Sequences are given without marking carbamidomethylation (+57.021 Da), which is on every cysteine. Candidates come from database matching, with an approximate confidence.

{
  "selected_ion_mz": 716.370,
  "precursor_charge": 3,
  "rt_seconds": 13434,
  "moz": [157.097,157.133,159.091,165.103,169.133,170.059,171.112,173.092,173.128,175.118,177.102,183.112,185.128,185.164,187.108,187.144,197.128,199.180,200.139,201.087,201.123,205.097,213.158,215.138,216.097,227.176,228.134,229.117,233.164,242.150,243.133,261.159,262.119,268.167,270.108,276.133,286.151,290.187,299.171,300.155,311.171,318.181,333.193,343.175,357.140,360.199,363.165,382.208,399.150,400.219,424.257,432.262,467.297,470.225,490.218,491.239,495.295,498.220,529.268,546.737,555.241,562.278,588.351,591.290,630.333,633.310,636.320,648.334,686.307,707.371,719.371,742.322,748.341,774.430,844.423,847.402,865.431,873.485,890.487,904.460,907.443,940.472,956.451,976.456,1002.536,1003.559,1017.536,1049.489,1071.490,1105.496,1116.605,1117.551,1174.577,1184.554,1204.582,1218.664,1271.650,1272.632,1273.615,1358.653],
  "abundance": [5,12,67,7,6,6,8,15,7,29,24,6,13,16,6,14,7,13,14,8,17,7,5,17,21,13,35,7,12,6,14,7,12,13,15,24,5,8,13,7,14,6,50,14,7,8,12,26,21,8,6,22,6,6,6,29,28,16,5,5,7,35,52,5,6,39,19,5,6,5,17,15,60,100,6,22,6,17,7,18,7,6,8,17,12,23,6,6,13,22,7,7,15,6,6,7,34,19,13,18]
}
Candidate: GGIATIFQSPGDEVWGVVWK with an M+1 precursor - 85%; or another sequence or form - 15%
Formula: C101H148N24O28 | Calculated mass: 2145.0895 Da | Intensity explained: 42% | Bond coverage: 13 of 19 | Protein match: Gamma-glutamylcyclotransferase (GGCT, O75223) | Location: 66-85 | Taxon: Homo sapiens | Order not fixed by the main ion series: G1-I3, I6-Q8, G16-V17, W19-K20
Fragment annotation: 159.091 is Imm-W; 200.139 is a3; 228.134 is b3; 242.150 is int(GIA); 270.108 is int(PGD); 299.171 is b4; 333.193 is y2; 343.175 is int(VWG); 357.140 is int(SPGD); 363.165 is int(FQS); 382.208 is b5-H2O; 399.150 is int(PGDE); 400.219 is b5; 432.262 is y3; 495.295 is b6-H2O; 498.220 is int(PGDEV); 588.351 is y5; 636.320 is y11 2+; 774.430 is y6; 865.431 is y15-NH3 2+; 873.485 is y7; 1002.536 is y8; 1117.551 is y9; 1174.577 is y10; 1271.650 is y11; 1273.615 is b13; 1358.653 is y12

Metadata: Taxon: Homo sapiens. Fragmentation | HCD.